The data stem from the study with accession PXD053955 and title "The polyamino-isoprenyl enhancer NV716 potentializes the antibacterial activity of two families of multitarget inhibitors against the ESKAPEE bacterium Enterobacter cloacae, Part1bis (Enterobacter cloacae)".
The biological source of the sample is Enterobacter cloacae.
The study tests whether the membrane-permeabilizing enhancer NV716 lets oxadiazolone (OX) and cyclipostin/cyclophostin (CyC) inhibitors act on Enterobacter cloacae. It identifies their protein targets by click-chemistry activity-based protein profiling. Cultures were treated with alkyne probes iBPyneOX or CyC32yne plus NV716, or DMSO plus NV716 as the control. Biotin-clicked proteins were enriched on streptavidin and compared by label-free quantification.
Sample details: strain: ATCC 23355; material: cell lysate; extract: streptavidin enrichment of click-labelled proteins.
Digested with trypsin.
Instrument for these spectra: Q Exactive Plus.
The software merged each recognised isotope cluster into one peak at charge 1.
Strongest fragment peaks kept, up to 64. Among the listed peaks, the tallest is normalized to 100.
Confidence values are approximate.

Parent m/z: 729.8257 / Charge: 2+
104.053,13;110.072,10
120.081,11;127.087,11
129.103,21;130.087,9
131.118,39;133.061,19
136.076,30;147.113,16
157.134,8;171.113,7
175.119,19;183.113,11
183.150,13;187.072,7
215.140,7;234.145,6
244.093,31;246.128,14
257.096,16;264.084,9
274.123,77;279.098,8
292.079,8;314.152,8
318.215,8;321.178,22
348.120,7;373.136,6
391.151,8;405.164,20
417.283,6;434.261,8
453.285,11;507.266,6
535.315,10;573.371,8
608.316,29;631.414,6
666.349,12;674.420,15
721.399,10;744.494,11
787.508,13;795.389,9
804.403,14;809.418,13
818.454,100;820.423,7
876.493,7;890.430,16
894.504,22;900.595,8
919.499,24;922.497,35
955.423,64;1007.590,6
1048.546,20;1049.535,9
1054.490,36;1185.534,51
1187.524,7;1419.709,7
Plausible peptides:
1. LC[Carbamidomethyl]MVC[Carbamidomethyl]EMTISSK | near certain
PTMs: carbamidomethylation on C2 and carbamidomethylation on C5
Molecular formula: C58H103N15O20S4
Theoretical neutral mass: 1457.6387 Da
Precursor mass error: -1.2 ppm
Share of listed intensity explained: 36%
Measured neutral mass: 1457.637 Da
Order taken from the database: L1-C2
Peak annotations: 147.113 y1 | 234.145 y2 | 321.178 y3 | 434.261 y4 | 535.315 y5 | 666.349 y6 | 795.389 y7 | 955.423 y8 | 1054.490 y9 | 1185.534 y10 | 274.123 b2 | 405.164 b3 | 129.103 y1-H2O | 130.087 y1-NH3 | 246.128 a2 | 391.151 int(C[Carbamidomethyl]MV) | 104.053 imm M